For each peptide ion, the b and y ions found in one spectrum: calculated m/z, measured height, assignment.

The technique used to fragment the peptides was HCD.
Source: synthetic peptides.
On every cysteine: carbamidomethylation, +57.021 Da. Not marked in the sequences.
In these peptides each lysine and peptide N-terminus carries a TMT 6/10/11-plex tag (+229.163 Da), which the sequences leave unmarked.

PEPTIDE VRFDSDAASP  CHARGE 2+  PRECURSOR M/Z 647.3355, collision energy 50
116.07=100.0 "y1"
203.10=23.0 "y2"
329.24=15.0 "b1"
417.74=5.0 "b5(2+)"
475.25=66.0 "b6(2+)"
485.34=5.0 "b2"
510.77=3.0 "b7(2+)"
632.41=2.0 "b3"
747.44=9.0 "b4"
834.47=2.0 "b5"
949.49=17.0 "b6"
1020.53=2.0 "b7"

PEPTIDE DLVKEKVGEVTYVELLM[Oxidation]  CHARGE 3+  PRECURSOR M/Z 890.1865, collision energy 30
166.05=52.2 "y1"
279.14=45.6 "y2"
345.20=13.0 "b1"
392.22=8.7 "y3"
521.26=4.3 "y4"
700.96=4.3 "b6(2+)"
843.52=15.2 "b9(2+)"
893.06=15.2 "b10(2+)"
943.58=17.4 "b11(2+)"
1025.11=30.4 "b12(2+)"
1074.65=34.8 "b13(2+)"
1139.17=100.0 "b14(2+)"
1195.71=47.8 "b15(2+)"
1252.25=10.9 "b16(2+)"

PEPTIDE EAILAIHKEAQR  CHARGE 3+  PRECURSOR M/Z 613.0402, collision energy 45
175.12=66.0 "y1"
303.18=8.0 "y2"
359.21=64.0 "b1"
374.21=33.0 "y3"
430.25=94.0 "b2"
430.76=3.0 "y5(2+)"
489.30=2.0 "b7(2+)"
499.29=11.0 "y6(2+)"
503.26=14.0 "y4"
543.33=100.0 "b3"
555.83=5.0 "y7(2+)"
591.35=4.0 "y8(2+)"
647.89=4.0 "y9(2+)"
656.42=76.0 "b4"
667.93=2.0 "b8(2+)"
727.46=71.0 "b5"
732.45=3.0 "b9(2+)"
739.95=2.0 "y11(2+)"
840.54=22.0 "b6"
860.52=7.0 "y5"
977.60=2.0 "b7"
997.57=11.0 "y6"
1110.66=4.0 "y7"
1181.70=6.0 "y8"
1294.78=5.0 "y9"

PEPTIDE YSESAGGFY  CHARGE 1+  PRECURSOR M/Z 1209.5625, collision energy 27
329.15=1.0 "y2"
393.23=36.0 "b1"
443.19=1.0 "y4"
480.27=23.0 "b2"
601.26=2.0 "y6"
609.31=68.0 "b3"
696.34=62.0 "b4"
767.38=78.0 "b5"
817.34=4.0 "y8"
824.40=52.0 "b6"
881.42=74.0 "b7"
1028.49=100.0 "b8"

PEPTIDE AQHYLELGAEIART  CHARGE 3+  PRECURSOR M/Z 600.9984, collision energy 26
276.17=2.0 "y2"
283.67=22.0 "b3(2+)"
347.20=5.0 "y3"
365.20=56.0 "b4(2+)"
415.74=2.0 "y8(2+)"
421.74=37.0 "b5(2+)"
429.27=4.0 "b2"
460.29=7.0 "y4"
486.26=100.0 "b6(2+)"
542.80=36.0 "b7(2+)"
566.32=27.0 "b3"
571.31=21.0 "b8(2+)"
589.33=11.0 "y5"
606.83=8.0 "b9(2+)"
618.34=1.0 "y11(2+)"
660.37=13.0 "y6"
671.35=9.0 "b10(2+)"
717.39=56.0 "y7"
727.90=3.0 "b11(2+)"
729.39=5.0 "b4"
763.41=1.0 "b12(2+)"
830.47=23.0 "y8"
841.46=1.0 "b13(2+)"
842.47=2.0 "b5"
959.52=23.0 "y9"
971.51=3.0 "b6"
1072.60=15.0 "y10"
1235.66=2.0 "y11"

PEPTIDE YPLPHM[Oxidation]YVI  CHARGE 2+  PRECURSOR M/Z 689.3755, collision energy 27
231.17=1.0 "y2"
393.23=10.0 "b1"
394.23=2.0 "y3"
419.24=24.0 "b5(2+)"
492.76=71.0 "b6(2+)"
493.26=23.0 "y8(2+)"
541.27=4.0 "y4"
574.29=92.0 "b7(2+)"
603.37=28.0 "b3"
623.83=100.0 "b8(2+)"
678.33=2.0 "y5"
700.42=2.0 "b4"
775.38=9.0 "y6"
837.48=15.0 "b5"
984.52=2.0 "b6"
985.52=4.0 "y8"

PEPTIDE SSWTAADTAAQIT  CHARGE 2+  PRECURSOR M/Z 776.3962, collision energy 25
120.07=12.5 "y1"
233.15=43.7 "y2"
361.21=18.7 "y3"
432.25=6.2 "y4"
590.31=25.0 "b3"
691.36=31.2 "b4"
762.40=56.2 "b5"
833.44=56.2 "b6"
948.46=62.5 "b7"
1049.51=50.0 "b8"
1120.55=68.8 "b9"
1191.58=100.0 "b10"
1319.64=68.8 "b11"

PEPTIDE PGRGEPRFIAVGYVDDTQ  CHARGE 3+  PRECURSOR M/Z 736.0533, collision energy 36
147.08=100.0 "y1"
248.12=36.0 "y2"
363.71=23.0 "b5(2+)"
490.29=14.0 "b7(2+)"
540.35=4.0 "b3"
563.82=5.0 "b8(2+)"
597.37=4.0 "b4"
620.36=9.0 "b9(2+)"
655.88=15.0 "b10(2+)"
705.41=14.0 "b11(2+)"
726.41=43.0 "b5"
733.93=58.0 "b12(2+)"
815.46=75.0 "b13(2+)"
864.99=13.0 "b14(2+)"
922.50=53.0 "b15(2+)"
980.02=78.0 "b16(2+)"

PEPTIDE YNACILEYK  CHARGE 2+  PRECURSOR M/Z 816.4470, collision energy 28
376.28=74.0 "y1"
393.23=72.0 "b1"
507.28=43.0 "b2"
539.34=100.0 "y2"
578.31=36.0 "b3"
668.38=46.0 "y3"
738.34=53.0 "b4"
781.47=62.0 "y4"
851.43=47.0 "b5"
894.55=17.0 "y5"
964.51=28.0 "b6"
1054.58=20.0 "y6"
1093.55=52.0 "b7"
1125.62=14.0 "y7"
1239.66=21.0 "y8"
1256.62=12.0 "b8"

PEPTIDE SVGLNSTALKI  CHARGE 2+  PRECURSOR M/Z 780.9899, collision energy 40
317.20=100.0 "b1"
416.27=41.0 "b2"
473.29=57.0 "b3"
489.36=55.0 "y2"
586.38=28.0 "b4"
602.44=26.0 "y3"
673.48=19.0 "y4"
700.42=27.0 "b5"
715.44=16.0 "b10(2+)"
774.53=11.0 "y5"
787.45=17.0 "b6"
861.56=13.0 "y6"
888.50=18.0 "b7"
959.54=22.0 "b8"
975.60=11.0 "y7"
1072.62=12.0 "b9"
1088.69=3.0 "y8"
1145.71=9.0 "y9"
1244.78=5.0 "y10"

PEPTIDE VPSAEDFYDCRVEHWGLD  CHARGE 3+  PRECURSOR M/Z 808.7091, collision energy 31
247.13=11.0 "y2"
304.15=3.0 "y3"
329.24=55.0 "b1"
490.23=16.0 "y4"
513.32=4.0 "b3"
584.36=8.0 "b4"
586.27=17.0 "y9(2+)"
627.29=12.0 "y5"
713.40=8.0 "b5"
785.36=14.0 "b11(2+)"
798.85=13.0 "y12(2+)"
828.43=42.0 "b6"
834.90=8.0 "b12(2+)"
899.42=83.0 "b13(2+)"
967.95=100.0 "b14(2+)"
975.50=8.0 "b7"
1048.44=14.0 "y17(2+)"
1089.50=4.0 "b16(2+)"
1171.53=4.0 "y9"
1253.59=19.0 "b9"
1286.56=6.0 "y10"
1449.62=3.0 "y11"

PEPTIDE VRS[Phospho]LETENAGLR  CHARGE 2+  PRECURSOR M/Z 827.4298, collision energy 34
175.12=100.0 "y1"
288.20=6.0 "y2"
329.24=26.0 "b1"
345.22=10.0 "y3"
416.26=15.0 "y4"
485.34=29.0 "b2"
530.30=40.0 "y5"
619.80=9.0 "b8(2+)"
659.35=9.0 "y6"
760.39=37.0 "y7"
889.44=7.0 "y8"
1002.52=31.0 "y9"
1479.74=6.0 "b11"

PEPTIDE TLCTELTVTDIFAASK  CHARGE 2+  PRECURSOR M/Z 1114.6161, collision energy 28
331.22=46.0 "b1"
376.28=57.0 "y1"
444.30=45.0 "b2"
463.31=60.0 "y2"
534.34=53.0 "y3"
605.38=37.0 "y4"
705.38=44.0 "b4"
752.45=67.0 "y5"
834.42=58.0 "b5"
865.53=100.0 "y6"
947.51=52.0 "b6"
980.56=31.0 "y7"
1048.55=30.0 "b7"
1081.61=51.0 "y8"
1147.62=48.0 "b8"
1180.68=32.0 "y9"
1281.73=32.0 "y10"
1363.70=70.0 "b10"
1394.81=37.0 "y11"
1476.78=28.0 "b11"

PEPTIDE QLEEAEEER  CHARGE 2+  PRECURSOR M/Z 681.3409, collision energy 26
175.12=45.0 "y1"
304.16=100.0 "y2"
358.23=27.0 "b1"
433.20=27.0 "y3"
471.31=13.0 "b2"
562.25=3.0 "y4"
600.36=19.0 "b3"
633.28=30.0 "y5"
729.40=34.0 "b4"
762.33=16.0 "y6"
800.44=13.0 "b5"
891.37=10.0 "y7"
929.48=35.0 "b6"
1004.45=22.0 "y8"
1058.52=78.0 "b7"
1187.56=31.0 "b8"